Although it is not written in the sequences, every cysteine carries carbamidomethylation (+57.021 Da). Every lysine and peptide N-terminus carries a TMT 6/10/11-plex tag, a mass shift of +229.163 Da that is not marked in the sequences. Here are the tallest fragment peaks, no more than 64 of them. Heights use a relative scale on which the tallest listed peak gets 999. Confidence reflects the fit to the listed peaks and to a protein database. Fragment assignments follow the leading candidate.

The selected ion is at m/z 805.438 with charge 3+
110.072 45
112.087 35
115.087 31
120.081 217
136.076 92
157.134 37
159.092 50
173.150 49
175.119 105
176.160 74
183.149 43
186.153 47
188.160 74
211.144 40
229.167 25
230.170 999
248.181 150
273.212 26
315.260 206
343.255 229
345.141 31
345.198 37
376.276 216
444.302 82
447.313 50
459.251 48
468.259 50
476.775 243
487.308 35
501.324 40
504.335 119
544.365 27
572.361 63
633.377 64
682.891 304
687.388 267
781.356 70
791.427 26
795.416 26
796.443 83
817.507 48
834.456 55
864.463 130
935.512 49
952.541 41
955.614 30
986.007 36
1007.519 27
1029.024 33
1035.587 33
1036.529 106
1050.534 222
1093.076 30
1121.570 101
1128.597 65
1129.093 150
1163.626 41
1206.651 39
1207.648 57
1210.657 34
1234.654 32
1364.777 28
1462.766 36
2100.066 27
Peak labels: 112.09 [immonium R-NH3]; 120.08 [immonium F]; 136.08 [immonium Y]; 230.17 [intact tag]; 315.26 [a1]; 343.26 [b1]; 345.14 [internal-TGAD]; 376.28 [y1]; 444.30 [b2]; 468.26 [y5-NH3²⁺]; 476.78 [y5²⁺]; 487.31 [y2-NH3]; 501.32 [b3]; 504.34 [y2]; 544.37 [a4]; 572.36 [b4]; 633.38 [y3]; 682.89 [y9²⁺]; 687.39 [b5]; 796.44 [y4]; 834.46 [b6]; 864.46 [y12²⁺]; 935.51 [b7]; 952.54 [y5]; 986.01 [y15²⁺]; 1036.53 [y16²⁺]; 1050.53 [b8]; 1121.57 [b9]; 1163.63 [y7-NH3]; 1206.65 [a10]; 1207.65 [parent²⁺]; 1234.65 [b10]; 1364.78 [y9]; 1462.77 [b12]
Best hit: ITGADFTDAIIDRYEQK (99%)
Modified residues: only the fixed ones | Elemental formula: C102[13C]8H174N24[15N]2O34 | Bonds covered: 15 of 16

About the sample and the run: organism=Synechococcus elongatus PCC 7942 = FACHB-805. Proteomic analysis of a Synechococcus elongatus PCC 7942 strain engineered for inducible sucrose secretion, to see how sucrose export changes the proteome. Samples were TMT-labelled and pooled, so the single run holds several conditions mixed together. Recorded for this sample: strain: PCC 7942. Peptides were generated by digestion with trypsin. Mass spectrometer: Q Exactive HF.